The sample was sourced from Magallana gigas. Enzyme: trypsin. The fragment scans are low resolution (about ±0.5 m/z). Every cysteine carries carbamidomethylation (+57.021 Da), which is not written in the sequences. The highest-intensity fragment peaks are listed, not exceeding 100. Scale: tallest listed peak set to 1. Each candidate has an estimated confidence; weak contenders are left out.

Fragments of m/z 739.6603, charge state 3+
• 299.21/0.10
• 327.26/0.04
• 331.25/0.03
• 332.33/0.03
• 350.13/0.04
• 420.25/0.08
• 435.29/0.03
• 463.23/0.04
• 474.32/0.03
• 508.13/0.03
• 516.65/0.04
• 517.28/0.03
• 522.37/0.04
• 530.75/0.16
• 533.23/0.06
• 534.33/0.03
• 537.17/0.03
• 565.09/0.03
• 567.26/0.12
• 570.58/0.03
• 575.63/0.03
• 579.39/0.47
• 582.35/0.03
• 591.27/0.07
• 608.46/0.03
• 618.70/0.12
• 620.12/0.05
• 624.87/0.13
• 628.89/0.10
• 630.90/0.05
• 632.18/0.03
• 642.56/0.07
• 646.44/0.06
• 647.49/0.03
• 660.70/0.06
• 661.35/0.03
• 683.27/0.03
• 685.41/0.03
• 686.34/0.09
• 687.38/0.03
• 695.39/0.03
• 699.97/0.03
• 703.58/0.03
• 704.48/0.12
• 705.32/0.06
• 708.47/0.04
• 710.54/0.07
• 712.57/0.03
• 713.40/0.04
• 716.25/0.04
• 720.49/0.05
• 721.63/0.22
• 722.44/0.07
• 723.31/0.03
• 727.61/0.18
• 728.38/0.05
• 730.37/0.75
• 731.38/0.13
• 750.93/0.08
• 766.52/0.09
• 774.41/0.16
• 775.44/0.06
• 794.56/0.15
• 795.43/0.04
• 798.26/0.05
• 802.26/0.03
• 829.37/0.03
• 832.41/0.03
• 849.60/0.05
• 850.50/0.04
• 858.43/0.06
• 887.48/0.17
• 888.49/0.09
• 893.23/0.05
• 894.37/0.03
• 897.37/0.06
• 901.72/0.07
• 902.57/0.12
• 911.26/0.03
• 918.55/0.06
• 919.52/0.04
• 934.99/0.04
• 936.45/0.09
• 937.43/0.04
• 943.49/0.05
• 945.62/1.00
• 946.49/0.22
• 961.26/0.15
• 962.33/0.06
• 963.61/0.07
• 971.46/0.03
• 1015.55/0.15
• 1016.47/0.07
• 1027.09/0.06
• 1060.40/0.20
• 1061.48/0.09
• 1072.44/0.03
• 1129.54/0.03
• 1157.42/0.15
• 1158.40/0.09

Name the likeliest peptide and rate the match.
1) ADDDRIPNYPVYDYEDEK [confident]

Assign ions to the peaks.
530.75 = b9^2 or y8^2; 579.39 = y9^2 or b10^2; 628.89 = b11^2; 660.70 = y10^2; 683.27 = y5; 686.34 = b6; 687.38 = b6 iso1; 766.52 = y12^2; 798.26 = y6; 897.37 = b8; 961.26 = y7; 1060.40 = y8 or b9; 1157.42 = y9 or b10

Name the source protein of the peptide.
Ig-like domain-containing protein (A0A8W8NE56), residues 604 to 621; it is shared, with other genes numbering 5.

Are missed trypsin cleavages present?
1 left uncut: after R5.

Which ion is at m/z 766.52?
m/z 766.52 is assigned as y12^2, that is, the last 12 residues (PNYPVYDYEDEK), charge 2+.